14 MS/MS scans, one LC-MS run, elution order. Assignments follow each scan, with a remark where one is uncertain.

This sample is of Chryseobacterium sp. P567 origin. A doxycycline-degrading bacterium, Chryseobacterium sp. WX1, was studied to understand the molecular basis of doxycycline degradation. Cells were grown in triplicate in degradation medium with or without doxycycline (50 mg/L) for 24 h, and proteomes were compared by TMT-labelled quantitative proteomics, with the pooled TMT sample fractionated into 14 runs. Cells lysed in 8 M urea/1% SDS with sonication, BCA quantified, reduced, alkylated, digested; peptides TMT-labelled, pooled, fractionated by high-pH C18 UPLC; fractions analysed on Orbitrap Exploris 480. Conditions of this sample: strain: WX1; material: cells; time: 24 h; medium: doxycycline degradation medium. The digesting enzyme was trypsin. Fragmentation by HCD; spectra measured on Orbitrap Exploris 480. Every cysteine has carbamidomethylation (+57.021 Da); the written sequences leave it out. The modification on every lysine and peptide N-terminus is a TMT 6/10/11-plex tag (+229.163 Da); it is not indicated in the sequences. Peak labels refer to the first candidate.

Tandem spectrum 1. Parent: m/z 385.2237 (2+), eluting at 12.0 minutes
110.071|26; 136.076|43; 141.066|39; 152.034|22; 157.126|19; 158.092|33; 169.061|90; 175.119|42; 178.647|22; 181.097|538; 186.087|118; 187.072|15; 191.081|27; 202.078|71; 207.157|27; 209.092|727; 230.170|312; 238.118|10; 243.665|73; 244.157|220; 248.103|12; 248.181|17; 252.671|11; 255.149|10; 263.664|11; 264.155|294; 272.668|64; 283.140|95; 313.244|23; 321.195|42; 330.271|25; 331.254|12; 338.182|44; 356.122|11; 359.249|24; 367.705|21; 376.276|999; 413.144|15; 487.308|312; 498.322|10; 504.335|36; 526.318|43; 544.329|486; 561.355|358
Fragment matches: none made
Shortlist: none found

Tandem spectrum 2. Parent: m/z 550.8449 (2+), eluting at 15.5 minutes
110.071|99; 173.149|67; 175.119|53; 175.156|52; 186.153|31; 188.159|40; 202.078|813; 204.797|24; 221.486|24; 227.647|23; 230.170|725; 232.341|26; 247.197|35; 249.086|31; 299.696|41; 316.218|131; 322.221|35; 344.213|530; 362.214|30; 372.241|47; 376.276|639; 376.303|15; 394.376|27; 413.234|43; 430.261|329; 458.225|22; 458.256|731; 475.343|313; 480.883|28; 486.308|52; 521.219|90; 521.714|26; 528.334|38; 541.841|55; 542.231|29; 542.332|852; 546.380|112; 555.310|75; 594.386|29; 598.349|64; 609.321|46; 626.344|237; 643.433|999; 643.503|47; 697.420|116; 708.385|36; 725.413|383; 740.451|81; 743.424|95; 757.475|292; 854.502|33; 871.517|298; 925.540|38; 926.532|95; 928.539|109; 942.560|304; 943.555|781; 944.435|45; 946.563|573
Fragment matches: none made
Shortlist: no reliable match

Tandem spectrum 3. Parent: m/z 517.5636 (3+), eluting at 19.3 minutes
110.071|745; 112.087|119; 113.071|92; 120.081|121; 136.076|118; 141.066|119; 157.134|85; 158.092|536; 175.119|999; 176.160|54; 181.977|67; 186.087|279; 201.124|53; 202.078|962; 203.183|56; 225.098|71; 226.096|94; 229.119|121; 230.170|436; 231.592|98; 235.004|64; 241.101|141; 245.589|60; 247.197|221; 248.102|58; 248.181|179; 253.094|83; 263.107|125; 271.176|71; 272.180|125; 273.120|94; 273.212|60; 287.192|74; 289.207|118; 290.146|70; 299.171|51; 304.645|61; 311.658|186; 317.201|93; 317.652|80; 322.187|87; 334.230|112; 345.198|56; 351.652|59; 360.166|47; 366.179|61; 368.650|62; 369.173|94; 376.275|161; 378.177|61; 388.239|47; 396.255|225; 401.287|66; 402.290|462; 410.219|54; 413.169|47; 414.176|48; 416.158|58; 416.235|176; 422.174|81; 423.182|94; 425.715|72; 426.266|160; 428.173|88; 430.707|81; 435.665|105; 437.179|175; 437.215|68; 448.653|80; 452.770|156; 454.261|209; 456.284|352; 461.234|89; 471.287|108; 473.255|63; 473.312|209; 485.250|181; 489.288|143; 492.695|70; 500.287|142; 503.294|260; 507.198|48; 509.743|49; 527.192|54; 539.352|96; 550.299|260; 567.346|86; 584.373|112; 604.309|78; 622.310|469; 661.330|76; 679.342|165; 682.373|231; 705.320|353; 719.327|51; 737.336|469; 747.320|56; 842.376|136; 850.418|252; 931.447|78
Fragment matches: none made
Shortlist: no reliable match

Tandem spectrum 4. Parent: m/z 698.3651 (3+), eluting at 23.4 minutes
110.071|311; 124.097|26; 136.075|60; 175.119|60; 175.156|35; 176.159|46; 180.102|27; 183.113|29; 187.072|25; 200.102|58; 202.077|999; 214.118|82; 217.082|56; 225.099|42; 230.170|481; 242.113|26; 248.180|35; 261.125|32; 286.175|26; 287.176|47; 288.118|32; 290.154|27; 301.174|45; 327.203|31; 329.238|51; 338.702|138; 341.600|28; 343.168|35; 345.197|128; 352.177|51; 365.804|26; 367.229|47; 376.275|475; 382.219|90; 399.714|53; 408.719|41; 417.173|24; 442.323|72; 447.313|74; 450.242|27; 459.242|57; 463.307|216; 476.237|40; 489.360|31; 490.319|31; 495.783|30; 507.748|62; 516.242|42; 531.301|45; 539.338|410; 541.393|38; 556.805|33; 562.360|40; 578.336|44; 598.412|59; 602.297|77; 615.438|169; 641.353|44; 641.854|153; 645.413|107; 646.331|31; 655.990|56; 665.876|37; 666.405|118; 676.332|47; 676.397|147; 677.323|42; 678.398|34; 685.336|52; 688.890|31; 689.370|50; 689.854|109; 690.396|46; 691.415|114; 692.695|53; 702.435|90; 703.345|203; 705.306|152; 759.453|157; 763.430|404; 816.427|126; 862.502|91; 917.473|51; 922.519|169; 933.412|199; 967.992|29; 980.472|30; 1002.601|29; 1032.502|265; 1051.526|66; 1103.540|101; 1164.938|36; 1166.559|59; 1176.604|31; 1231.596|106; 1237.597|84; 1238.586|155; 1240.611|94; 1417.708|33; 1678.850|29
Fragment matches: y1 +K (376.275), y2 +Y (539.338), y3 +H (676.397), y3++ (338.702), y4 +S (763.430), y4++ (382.219), y5 +V (862.502), y6++ +Q (495.783), y7++ +A (531.301), b3 +ENE (602.297), b4 +T (703.345), b5 +L (816.427), b6 +T (917.473), b7 +D (1032.502), b8 +A (1103.540), b9 +Q (1231.596), b11 +VS (1417.708), b4-H2O (685.336), precursor-NH3+++ (692.695), internal TDA (288.118), H immonium (110.071), Y immonium (136.075), intact tag (230.170)
Shortlist:
- ENETLTDAQVSHYK (confident)
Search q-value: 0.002
Source protein: XRE family transcriptional regulator (EU348_05695, A0A411DK35)

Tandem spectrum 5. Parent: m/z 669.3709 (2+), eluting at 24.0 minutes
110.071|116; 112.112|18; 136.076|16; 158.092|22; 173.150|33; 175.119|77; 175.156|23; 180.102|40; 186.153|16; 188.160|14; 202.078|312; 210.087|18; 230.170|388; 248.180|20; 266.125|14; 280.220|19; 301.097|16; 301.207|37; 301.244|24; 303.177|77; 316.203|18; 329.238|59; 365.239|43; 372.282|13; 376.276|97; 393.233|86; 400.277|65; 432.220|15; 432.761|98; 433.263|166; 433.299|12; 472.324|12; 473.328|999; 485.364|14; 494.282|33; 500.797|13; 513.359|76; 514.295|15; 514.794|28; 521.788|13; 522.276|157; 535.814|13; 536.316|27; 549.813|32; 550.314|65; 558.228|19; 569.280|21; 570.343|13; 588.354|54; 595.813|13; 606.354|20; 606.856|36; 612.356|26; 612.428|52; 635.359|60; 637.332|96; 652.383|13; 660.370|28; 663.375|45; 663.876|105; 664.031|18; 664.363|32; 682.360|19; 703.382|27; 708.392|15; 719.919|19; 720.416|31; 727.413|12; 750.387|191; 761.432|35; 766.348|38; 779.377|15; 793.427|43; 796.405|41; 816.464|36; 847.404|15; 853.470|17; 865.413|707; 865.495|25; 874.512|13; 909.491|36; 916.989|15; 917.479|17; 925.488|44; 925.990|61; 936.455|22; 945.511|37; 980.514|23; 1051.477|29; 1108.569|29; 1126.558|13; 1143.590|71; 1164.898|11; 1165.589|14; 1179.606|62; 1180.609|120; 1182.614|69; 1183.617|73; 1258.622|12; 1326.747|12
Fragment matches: y1 +K (376.276), y2 +P (473.328), y3 +D (588.354), y4 +D (703.382), y5 +I (816.464), y6 +E (945.511), b1 +Y (393.233), b2 +E (522.276), b3 +I (635.359), b4 +D (750.387), b5 +D (865.413), y3-H2O (570.343), b5-H2O (847.404), a1 (365.239), a2 (494.282), precursor-H2O++ (660.370), Y immonium (136.076), intact tag (230.170)
Shortlist:
- YEIDDPK (probable)
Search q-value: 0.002
Source protein: DNA polymerase I (polA, A0A411DN72)
Probable co-eluting peptide: KYDYALNLHEQR (3+, m/z 670.04): y1 (175.119), y2 (303.177), y3 (432.220), y4 (569.280), y5 (682.360), y6 (796.405), y7 (909.491), y9 (1143.590), y10 (1258.622), b7 (1326.747)

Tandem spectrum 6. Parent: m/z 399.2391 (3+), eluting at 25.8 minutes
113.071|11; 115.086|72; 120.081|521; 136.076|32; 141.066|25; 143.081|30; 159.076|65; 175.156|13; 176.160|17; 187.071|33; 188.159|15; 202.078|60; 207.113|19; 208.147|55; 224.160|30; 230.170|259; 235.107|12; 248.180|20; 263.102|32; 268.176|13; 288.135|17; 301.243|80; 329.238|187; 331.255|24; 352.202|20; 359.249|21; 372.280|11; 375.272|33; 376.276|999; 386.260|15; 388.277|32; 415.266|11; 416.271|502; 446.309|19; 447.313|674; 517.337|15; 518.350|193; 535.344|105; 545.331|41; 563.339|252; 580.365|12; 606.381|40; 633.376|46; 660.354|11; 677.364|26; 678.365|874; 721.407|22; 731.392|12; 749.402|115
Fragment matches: y1 +K (376.276), y2 +A (447.313), y2++ (224.160), y3 +A (518.350), y4 +D (633.376), b1 +V (329.238), b2 +S (416.271), b3 +F (563.339), b4 +D (678.365), b5 +A (749.402), y1-NH3 (359.249), b3-H2O (545.331), b4-H2O (660.354), b5-H2O (731.392), a1 (301.243), a2 (388.277), a3 (535.344), a5 (721.407), internal AA-CO (115.086), internal AA (143.081), internal DA-CO (159.076), internal DA (187.071), internal SF-CO (207.113), internal SF (235.107), internal FD (263.102), F immonium (120.081), intact tag (230.170)
Shortlist:
- VSFDAAK (likely)

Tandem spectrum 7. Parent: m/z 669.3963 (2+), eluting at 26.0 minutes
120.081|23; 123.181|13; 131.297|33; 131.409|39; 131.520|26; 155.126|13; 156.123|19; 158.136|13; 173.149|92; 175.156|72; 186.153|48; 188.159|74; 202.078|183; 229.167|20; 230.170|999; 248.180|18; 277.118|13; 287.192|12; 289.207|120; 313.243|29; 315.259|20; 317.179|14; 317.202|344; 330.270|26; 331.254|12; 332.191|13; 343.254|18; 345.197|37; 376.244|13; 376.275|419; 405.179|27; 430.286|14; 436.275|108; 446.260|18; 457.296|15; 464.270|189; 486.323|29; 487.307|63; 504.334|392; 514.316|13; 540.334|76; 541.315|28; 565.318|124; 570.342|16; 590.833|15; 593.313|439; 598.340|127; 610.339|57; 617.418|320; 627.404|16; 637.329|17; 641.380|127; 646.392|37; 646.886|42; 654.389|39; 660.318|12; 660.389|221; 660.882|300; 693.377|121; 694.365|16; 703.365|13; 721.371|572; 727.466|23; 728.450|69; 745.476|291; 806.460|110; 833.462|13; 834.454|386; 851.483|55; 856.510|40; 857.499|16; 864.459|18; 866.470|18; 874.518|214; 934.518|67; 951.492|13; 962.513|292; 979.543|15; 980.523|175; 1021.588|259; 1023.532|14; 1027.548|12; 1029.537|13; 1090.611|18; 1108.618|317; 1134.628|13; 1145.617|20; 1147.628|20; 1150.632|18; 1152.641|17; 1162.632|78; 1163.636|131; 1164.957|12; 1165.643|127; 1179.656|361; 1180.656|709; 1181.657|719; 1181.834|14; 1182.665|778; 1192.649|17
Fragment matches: y1 +K (376.275), y2 +Q (504.334), y3 +L (617.418), y4 +Q (745.476), y5 +E (874.518), y6 +F (1021.588), b1 +S (317.202), b2 +F (464.270), b3 +E (593.313), b4 +Q (721.371), b5 +L (834.454), b6 +Q (962.513), y2-H2O (486.323), y2-NH3 (487.307), y4-H2O (727.466), y4-NH3 (728.450), y5-H2O (856.510), y5-NH3 (857.499), b2-H2O (446.260), b4-H2O (703.365), a1 (289.207), a2 (436.275), a3 (565.318), a4 (693.377), a5 (806.460), a6 (934.518), precursor-H2O++ (660.389), precursor-NH3++ (660.882), internal FE (277.118), internal FEQ (405.179), F immonium (120.081), intact tag (230.170)
Shortlist:
- SFEQLQK (probable)
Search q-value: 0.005
Source protein: Tryptophanase (EU348_13760, A0A411DPA8)

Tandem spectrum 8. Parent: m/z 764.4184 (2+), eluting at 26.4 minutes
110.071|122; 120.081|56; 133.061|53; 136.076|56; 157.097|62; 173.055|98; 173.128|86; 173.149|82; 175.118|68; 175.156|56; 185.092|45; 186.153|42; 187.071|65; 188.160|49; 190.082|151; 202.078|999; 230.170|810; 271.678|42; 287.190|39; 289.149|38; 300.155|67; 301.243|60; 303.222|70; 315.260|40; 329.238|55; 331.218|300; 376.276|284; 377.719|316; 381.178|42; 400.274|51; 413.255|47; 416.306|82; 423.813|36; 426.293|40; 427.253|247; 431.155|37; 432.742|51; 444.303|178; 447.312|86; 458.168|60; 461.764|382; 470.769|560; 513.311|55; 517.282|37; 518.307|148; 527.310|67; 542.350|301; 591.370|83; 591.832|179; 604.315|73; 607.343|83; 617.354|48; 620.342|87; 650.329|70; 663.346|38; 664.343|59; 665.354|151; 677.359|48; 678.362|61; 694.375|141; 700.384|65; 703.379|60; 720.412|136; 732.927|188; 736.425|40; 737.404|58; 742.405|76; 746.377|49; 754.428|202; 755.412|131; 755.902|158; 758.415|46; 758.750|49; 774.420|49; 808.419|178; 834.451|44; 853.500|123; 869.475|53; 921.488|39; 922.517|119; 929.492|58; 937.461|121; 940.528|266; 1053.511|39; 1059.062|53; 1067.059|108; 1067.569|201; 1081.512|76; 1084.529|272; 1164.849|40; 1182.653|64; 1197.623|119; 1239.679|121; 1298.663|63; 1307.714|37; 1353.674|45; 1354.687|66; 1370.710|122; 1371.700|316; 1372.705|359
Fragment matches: y1 +K (376.276), y2 +A (447.312), y3 +C (607.343), y4 +S (694.375), y5 +N (808.419), y6 +E (937.461), y7 +F (1084.529), y8 +I (1197.623), b1 +T (331.218), b2 +I (444.303), b3 +F (591.370), b4 +E (720.412), b5 +N (834.451), b6 +S (921.488), b7 +C (1081.512), b2-H2O (426.293), a1 (303.222), a2 (416.306), precursor-H2O++ (755.412), precursor-NH3++ (755.902), F immonium (120.081), intact tag (230.170)
Shortlist:
- TIFENSCAK (probable)
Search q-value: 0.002

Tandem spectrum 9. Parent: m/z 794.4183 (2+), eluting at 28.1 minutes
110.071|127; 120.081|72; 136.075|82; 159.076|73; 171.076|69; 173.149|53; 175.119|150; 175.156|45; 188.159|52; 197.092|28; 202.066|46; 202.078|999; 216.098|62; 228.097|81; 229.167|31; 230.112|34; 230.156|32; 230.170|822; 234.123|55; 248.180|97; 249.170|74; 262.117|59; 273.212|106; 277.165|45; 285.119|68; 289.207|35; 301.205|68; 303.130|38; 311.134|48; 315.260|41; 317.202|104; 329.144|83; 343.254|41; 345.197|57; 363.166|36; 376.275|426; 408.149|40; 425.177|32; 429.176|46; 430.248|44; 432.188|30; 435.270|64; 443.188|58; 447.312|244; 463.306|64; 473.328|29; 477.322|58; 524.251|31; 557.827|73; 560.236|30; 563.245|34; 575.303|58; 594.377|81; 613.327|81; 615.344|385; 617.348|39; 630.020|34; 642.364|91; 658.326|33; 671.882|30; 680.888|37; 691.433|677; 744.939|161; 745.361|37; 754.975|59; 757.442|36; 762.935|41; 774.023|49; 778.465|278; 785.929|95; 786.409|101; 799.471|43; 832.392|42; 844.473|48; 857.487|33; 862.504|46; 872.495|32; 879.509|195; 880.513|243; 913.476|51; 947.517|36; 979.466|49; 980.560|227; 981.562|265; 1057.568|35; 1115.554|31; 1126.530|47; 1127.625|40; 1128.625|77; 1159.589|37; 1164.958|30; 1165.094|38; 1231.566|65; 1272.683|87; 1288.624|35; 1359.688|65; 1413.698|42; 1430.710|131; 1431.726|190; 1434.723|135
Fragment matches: none made
Shortlist: not identified

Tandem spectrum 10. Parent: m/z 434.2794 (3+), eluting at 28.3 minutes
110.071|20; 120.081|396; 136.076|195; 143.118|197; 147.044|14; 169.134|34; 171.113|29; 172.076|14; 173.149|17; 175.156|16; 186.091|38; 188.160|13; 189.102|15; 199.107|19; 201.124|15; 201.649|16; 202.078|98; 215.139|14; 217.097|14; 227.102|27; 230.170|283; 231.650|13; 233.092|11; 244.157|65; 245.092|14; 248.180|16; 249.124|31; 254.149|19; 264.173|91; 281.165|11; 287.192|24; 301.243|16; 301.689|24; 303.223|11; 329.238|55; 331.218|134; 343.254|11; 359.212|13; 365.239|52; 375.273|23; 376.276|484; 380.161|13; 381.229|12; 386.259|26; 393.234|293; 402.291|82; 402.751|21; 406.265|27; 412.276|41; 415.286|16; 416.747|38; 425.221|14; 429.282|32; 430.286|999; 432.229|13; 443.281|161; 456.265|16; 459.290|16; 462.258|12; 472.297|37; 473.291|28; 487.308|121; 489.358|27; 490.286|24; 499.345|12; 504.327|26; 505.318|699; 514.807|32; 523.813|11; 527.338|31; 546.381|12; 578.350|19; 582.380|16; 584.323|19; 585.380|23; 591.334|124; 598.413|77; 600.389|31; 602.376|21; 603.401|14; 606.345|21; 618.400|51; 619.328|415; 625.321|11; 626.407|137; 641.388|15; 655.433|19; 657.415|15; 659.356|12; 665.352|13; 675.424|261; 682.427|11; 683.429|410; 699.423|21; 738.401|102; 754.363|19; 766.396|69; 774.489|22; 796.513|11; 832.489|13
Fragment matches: y1 +K (376.276), y2 +E (505.318), y3 +I (618.400), y4 +G (675.424), y5 +V (774.489), b1 +T (331.218), b2 +V (430.286), b3 +P (527.338), b4 +V (626.407), b5 +G (683.429), b6 +I (796.513), y2-H2O (487.308), y2-H2O++ (244.157), y3-H2O (600.389), y4-H2O (657.415), b2-H2O (412.276), a1 (303.223), a2 (402.291), a3 (499.345), a4 (598.413), a5 (655.433), internal GI-CO (143.118), internal GI (171.113), internal PVG (254.149), intact tag (230.170)
Shortlist:
- TVPVGIEK (confident)
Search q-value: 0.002
Source protein: Protein glutaminase domain-containing protein (EU348_08955, A0A411DLS3)

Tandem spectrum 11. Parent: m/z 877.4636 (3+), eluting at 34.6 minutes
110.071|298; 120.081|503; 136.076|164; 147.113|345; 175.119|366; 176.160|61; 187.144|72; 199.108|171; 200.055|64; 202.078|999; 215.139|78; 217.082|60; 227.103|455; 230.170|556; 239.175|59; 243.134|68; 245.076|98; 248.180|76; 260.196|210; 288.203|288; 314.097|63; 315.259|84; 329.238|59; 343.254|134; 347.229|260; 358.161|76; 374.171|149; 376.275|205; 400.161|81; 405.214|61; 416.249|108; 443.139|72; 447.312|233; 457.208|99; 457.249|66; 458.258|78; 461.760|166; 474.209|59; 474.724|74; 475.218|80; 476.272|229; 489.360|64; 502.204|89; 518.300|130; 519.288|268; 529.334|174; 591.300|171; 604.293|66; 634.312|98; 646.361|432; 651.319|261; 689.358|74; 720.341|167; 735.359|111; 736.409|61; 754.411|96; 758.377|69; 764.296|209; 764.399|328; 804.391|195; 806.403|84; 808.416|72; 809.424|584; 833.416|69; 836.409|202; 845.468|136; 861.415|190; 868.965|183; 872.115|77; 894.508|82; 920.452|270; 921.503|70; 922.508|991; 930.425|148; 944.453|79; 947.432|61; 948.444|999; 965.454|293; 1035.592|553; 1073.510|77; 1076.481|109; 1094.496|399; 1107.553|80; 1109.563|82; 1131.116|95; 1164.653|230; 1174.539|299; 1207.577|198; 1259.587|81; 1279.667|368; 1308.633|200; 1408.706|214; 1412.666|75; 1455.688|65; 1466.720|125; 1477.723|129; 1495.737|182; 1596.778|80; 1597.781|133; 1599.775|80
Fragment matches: none made
Shortlist: no confident match

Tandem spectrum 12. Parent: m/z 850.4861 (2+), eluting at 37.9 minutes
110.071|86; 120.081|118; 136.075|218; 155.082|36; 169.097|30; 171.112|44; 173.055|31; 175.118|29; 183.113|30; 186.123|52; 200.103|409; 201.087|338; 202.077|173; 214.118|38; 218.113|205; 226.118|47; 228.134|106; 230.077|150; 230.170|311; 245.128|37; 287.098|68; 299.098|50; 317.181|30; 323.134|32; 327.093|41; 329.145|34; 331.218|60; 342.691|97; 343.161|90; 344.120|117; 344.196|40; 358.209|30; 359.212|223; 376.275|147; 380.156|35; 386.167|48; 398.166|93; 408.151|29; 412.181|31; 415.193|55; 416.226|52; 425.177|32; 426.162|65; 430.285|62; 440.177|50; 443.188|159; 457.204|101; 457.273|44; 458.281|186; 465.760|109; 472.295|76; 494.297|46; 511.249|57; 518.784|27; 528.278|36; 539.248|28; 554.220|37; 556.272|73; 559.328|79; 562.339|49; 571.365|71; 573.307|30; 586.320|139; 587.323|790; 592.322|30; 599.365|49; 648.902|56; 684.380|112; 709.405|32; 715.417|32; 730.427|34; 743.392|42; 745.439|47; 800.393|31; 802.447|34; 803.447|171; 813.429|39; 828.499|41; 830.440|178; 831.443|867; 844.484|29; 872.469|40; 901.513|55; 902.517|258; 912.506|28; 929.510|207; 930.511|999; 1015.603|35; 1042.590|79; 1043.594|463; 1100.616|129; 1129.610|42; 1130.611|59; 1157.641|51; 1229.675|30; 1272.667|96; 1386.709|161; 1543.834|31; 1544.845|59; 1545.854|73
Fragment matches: y1 +K (376.275), y3 +GE (562.339), y4 +F (709.405), y5 +Y (872.469), y8 +SGI (1129.610), b1 +E (359.212), b2 +L (472.295), b3 +V (571.365), b5 +SG (715.417), b6 +I (828.499), a1 (331.218), F immonium (120.081), Y immonium (136.075), intact tag (230.170)
Shortlist:
- ELVSGIYFGEK (probable)
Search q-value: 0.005

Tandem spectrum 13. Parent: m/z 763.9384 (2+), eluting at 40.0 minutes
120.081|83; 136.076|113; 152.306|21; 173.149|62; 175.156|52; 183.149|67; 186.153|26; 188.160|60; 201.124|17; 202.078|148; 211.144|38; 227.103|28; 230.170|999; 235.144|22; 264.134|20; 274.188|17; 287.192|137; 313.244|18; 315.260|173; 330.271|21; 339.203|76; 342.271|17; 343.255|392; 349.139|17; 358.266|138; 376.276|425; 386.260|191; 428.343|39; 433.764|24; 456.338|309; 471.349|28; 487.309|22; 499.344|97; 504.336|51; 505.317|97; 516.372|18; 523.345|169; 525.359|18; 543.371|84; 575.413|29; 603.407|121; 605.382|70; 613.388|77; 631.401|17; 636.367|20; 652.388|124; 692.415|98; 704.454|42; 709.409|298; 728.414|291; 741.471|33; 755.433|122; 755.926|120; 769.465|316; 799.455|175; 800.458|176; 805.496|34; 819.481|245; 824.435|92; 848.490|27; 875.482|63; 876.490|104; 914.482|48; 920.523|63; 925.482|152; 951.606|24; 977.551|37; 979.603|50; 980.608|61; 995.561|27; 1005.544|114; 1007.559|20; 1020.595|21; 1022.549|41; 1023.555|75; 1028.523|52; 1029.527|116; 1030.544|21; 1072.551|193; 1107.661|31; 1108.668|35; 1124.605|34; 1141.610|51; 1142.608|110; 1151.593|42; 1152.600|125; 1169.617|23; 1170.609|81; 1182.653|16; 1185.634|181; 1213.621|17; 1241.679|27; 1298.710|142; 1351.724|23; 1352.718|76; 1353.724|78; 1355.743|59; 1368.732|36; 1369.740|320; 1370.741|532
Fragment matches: y1 +K (376.276), y2 +E (505.317), y3 +F (652.388), y4 +F (799.455), y5 +D (914.482), y6 +N (1028.523), y7 +L (1141.610), b1 +G (287.192), b2 +V (386.260), b3 +L (499.344), b4 +N (613.388), b5 +D (728.414), b6 +F (875.482), b7 +F (1022.549), b8 +E (1151.593), y2-H2O (487.309), a2 (358.266), a3 (471.349), F immonium (120.081), intact tag (230.170), y4 iso1 (800.458)
Shortlist:
- GVLNDFFEK (probable)
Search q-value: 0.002
Source protein: Phenylalanine--tRNA ligase alpha subunit (pheS, A0AAD0YZD0)

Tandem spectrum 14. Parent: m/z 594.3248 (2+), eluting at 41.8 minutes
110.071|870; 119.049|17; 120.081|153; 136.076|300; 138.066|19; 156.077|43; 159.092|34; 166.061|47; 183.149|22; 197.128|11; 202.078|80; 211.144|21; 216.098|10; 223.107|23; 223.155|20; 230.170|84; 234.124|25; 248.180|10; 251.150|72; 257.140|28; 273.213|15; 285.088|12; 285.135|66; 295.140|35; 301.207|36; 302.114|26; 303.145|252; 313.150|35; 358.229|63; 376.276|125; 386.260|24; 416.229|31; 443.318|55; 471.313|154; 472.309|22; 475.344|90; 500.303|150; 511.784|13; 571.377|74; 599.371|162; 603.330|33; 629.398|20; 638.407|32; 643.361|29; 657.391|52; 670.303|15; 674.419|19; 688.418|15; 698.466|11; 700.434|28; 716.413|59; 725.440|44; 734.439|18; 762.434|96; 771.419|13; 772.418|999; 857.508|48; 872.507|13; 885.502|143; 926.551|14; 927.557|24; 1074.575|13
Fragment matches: y2 +HF (303.145), y3 +I (416.229), b1 +A (301.207), b2 +G (358.229), b3 +I (471.313), b4 +W (657.391), b5 +D (772.418), b6 +I (885.502), b7++ +H (511.784), y2-H2O (285.135), a1 (273.213), a3 (443.318), a4 (629.398), a6 (857.508), internal IH-CO (223.155), internal IH (251.150), internal WD (302.114), H immonium (110.071), F immonium (120.081), W immonium (159.092), intact tag (230.170)
Shortlist:
- AGIWDIHF (probable)
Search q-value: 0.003
Source protein: TolC family protein (EU348_05805, A0A411DK44)